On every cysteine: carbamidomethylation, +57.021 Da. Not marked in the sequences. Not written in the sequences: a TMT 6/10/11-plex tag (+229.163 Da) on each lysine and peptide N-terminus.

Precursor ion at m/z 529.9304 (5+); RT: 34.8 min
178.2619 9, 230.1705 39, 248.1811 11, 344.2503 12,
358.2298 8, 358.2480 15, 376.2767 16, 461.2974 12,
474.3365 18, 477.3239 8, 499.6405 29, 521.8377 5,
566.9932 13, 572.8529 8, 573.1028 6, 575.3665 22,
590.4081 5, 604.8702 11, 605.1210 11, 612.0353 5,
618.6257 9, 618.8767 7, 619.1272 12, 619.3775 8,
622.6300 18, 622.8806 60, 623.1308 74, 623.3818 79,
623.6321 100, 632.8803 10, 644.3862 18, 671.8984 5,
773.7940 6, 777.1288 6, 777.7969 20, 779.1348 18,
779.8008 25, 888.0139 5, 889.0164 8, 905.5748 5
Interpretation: QKPPKDDSDKLTK (0.99)
Molecular formula: C104[13C]20H210N23[15N]5O33
Calculated monoisotopic mass: 2644.6138 Da
Precursor neutral mass: 2644.616 Da
Order not shown by the fragments: P4-D6, S8-D9
Matched peaks:
230.1705,cleaved tag
499.6405,b7+++
575.3665,y6++
474.3365,y4++
644.3862,y11+++
376.2767,y1
358.2480,b2++
566.9932,b9+++
461.2974,b6+++
632.8803,y7++
477.3239,y2
358.2298,b1
590.4081,y3
612.0353,y10+++

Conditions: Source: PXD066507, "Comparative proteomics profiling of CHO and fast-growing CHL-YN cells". The sample material stems from Cricetulus griseus. Sample conditions: tmt channels: CHO-K1-IgG cells, CHL-YN-IgG cells, lung tissue (triplicates); fraction: 24. The digesting enzyme was trypsin. Fragmentation: HCD; instrument: Orbitrap Fusion Lumos.